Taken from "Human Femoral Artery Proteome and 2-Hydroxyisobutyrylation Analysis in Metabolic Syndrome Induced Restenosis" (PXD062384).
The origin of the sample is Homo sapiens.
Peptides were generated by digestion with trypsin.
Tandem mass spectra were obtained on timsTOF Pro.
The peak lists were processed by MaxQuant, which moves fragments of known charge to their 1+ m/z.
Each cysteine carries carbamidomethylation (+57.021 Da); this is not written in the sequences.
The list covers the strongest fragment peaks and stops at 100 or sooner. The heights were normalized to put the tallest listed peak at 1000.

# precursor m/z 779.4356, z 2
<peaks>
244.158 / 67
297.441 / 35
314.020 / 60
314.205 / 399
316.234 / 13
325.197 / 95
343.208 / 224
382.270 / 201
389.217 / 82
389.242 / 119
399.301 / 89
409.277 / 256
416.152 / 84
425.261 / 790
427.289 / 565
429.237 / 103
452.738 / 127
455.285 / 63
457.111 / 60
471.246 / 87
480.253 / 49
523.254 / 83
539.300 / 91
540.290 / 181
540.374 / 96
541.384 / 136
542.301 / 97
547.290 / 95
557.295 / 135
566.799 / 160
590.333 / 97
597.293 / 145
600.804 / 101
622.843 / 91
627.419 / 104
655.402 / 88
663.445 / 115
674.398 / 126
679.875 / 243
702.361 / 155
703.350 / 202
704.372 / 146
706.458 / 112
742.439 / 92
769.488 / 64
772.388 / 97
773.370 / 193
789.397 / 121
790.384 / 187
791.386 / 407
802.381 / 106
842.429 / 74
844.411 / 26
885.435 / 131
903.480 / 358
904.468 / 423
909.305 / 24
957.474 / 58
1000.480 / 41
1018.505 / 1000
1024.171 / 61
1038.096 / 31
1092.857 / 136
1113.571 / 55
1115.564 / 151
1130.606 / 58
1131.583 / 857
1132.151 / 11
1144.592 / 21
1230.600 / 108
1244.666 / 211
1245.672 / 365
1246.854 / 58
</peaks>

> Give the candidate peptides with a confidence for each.
SLILLDLSYN[Deamidated]HLR - very high, 99%

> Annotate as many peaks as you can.
| m/z | ion |
|---|---|
| 314.21 | b3 |
| 409.28 | b4-H2O |
| 425.26 | y3 |
| 427.29 | b4 |
| 429.24 | int LDLS |
| 455.29 | int ILLD |
| 523.25 | y4-NH3 |
| 540.29 | y4 |
| 540.37 | b5 |
| 557.30 | y9-H2O(2+) |
| 622.84 | y10(2+) |
| 655.40 | b6 |
| 703.35 | y5 |
| 772.39 | y6-H2O |
| 773.37 | y6-NH3 |
| 790.38 | y6 |
| 903.48 | y7 |
| 1000.48 | y8-H2O |
| 1018.51 | y8 |
| 1113.57 | y9-H2O |
| 1131.58 | y9 |
| 1244.67 | y10 |

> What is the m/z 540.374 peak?
m/z 540.374 is labelled b5, which refers to the first 5 residues (SLILL), charge 1+.

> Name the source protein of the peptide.
Fibromodulin (FMOD, Q06828), residues 224 to 236.

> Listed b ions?
b3, b4, b5 and b6.

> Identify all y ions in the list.
y3, y4, y5, y6, y7, y8, y9 and y10.